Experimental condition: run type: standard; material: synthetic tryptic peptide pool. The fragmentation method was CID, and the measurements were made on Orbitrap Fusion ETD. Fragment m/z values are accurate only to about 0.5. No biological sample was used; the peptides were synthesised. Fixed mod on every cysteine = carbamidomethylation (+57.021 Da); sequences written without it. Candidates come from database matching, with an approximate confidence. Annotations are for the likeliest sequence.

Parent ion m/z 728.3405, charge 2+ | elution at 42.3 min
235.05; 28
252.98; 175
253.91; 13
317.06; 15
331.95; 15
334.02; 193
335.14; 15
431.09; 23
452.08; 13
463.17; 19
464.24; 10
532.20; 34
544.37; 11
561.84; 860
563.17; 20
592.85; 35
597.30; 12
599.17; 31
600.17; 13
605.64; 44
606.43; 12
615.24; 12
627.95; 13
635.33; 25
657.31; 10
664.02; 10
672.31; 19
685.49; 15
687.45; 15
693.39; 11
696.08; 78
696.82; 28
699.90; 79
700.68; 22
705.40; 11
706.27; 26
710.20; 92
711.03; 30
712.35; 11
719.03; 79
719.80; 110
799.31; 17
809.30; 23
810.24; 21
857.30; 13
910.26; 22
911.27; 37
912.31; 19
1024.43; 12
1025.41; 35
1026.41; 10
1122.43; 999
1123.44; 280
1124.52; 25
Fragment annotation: b2 at 334.02, b3 at 431.09, y9++ at 561.84, y4 at 599.17, y4 13C at 600.17, y10++ at 635.33, b7 at 857.30, y7-H2O at 910.26, y7-NH3 at 911.27, y7-NH3 13C at 912.31, y8 at 1025.41, y8 13C at 1026.41, y9 at 1122.43, y9 13C at 1123.44
Peptide: WM(ox)PPESIFYNR [confident, 99%]
Modifications: oxidation on M2; Chemical formula: C68H94N16O18S; Precursor error: +0.8 ppm; Intensity explained: 67%; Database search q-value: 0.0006; Measured neutral mass: 1454.666 Da; Stretches of unproven order: P4-I7, F8-R11